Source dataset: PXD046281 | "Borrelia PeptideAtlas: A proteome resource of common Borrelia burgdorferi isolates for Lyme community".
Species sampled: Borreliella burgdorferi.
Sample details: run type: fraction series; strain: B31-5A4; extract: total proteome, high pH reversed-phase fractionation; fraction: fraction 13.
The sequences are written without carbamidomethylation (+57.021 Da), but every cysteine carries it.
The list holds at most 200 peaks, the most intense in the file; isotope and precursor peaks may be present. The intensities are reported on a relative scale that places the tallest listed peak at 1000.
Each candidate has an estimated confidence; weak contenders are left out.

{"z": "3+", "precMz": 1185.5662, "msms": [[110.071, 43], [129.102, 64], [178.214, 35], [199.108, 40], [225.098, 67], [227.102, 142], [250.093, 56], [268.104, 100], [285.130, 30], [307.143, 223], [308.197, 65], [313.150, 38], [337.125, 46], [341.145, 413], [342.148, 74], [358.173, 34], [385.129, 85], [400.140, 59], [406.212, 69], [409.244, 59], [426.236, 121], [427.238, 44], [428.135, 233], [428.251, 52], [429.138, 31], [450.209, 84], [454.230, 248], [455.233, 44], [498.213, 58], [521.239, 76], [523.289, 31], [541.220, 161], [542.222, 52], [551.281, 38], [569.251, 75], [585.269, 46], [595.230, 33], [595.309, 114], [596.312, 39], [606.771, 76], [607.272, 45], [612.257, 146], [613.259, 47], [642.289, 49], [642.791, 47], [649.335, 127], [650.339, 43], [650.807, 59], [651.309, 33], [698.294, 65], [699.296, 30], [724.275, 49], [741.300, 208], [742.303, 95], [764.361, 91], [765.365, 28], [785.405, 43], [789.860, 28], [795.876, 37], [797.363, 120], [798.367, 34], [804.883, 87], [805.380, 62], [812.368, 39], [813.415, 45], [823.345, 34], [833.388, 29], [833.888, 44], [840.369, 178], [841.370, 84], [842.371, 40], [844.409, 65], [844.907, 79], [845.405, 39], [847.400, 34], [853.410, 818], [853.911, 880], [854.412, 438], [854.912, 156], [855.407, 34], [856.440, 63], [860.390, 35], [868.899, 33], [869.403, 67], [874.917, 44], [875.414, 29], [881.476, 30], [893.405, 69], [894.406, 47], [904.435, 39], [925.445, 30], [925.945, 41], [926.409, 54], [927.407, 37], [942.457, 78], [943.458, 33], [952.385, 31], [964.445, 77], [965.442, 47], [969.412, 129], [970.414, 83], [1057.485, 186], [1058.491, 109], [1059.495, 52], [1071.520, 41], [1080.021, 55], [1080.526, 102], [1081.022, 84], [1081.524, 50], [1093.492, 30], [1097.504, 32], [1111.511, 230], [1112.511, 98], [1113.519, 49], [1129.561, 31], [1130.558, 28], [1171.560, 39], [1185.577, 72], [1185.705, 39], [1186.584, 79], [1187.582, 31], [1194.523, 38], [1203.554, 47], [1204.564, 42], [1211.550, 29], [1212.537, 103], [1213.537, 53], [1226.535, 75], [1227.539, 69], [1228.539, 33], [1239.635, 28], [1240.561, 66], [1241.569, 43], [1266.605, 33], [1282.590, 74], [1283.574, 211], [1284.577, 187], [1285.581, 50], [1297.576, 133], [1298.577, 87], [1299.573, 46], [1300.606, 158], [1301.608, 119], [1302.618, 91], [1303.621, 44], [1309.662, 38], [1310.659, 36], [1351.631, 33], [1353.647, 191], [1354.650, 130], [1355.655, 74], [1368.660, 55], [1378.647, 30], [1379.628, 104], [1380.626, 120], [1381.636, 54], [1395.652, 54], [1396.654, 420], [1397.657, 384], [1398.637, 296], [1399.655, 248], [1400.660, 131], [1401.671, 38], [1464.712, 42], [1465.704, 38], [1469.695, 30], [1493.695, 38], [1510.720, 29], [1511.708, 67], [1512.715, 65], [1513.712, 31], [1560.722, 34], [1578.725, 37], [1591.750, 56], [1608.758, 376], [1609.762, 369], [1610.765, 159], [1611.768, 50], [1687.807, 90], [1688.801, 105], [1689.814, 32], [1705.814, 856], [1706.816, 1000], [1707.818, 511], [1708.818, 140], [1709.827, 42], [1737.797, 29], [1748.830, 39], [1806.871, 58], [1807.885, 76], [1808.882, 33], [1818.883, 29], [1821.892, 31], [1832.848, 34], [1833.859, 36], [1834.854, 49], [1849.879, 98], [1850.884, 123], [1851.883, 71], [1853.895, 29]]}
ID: SHCIAEVEK[Acetyl]DAIPEN[Deamidated]LPPLTADFAEDKDVCK
ID confidence: secure
Theoretical neutral mass: 3553.6593 Da
Error: +4.9 ppm
Matched intensity: 52%
Bond coverage: 22 of 30
Observed mass: 3553.677 Da
Residues whose order the peaks leave open: S1-H2, K9-I12, P13-N15, L19-T20, C30-K31
Fragment assignments:
mz,ion
110.071,H immonium
129.102,y(1)-H2O
199.108,PE-CO internal
225.098,b(2)
227.102,PE internal
285.130,b(5)²⁺
307.143,y(2)
308.197,LPP internal
385.129,b(3)
406.212,y(3)
409.244,PPLT internal
498.213,b(4)
521.239,y(4)
569.251,b(5)
595.309,PPLTAD internal
596.312,PPLTAD internal 13C
649.335,y(5)
650.339,y(5) 13C
698.294,b(6)
699.296,b(6) 13C
764.361,y(6)
765.365,y(6) 13C
795.876,y(14)-H2O²⁺
797.363,b(7)
798.367,b(7) 13C
804.883,y(14)²⁺
805.380,y(14)²⁺ 13C
844.409,y(15)-H2O²⁺
844.907,y(15)-H2O²⁺ 13C
845.405,y(15)-H2O²⁺ 13C2
853.410,y(15)²⁺
853.911,y(15)²⁺ 13C
854.412,y(15)²⁺ 13C2
854.912,y(15)²⁺ 13C3
868.899,b(15)²⁺
869.403,b(15)²⁺ 13C
893.405,y(7)
894.406,y(7) 13C
925.445,b(16)²⁺
925.945,b(16)²⁺ 13C
926.409,b(8)
927.407,b(8) 13C
964.445,y(8)
965.442,y(8) 13C
1093.492,y(9)-H2O
1111.511,y(9)
1112.511,y(9) 13C
1113.519,y(9) 13C2
1129.561,b(20)²⁺
1185.577,p³⁺
1226.535,y(10)
1227.539,y(10) 13C
1228.539,y(10) 13C2
1297.576,y(11)
1298.577,y(11) 13C
1299.573,y(11) 13C2
1395.652,b(12)
1511.708,y(13)
1512.715,y(13) 13C
1513.712,y(13) 13C2
1608.758,y(14)
1609.762,y(14) 13C
1610.765,y(14) 13C2
1611.768,y(14) 13C3
1687.807,y(15)-H2O
1688.801,y(15)-H2O 13C
1689.814,y(15)-H2O 13C2
1705.814,y(15)
1706.816,y(15) 13C
1707.818,y(15) 13C2
1708.818,y(15) 13C3
1818.883,y(16)
1821.892,a(16)
1832.848,b(16)-NH3
1833.859,b(16)-NH3 13C
1834.854,b(16)-NH3 13C2
1849.879,b(16)
1850.884,b(16) 13C
1851.883,b(16) 13C2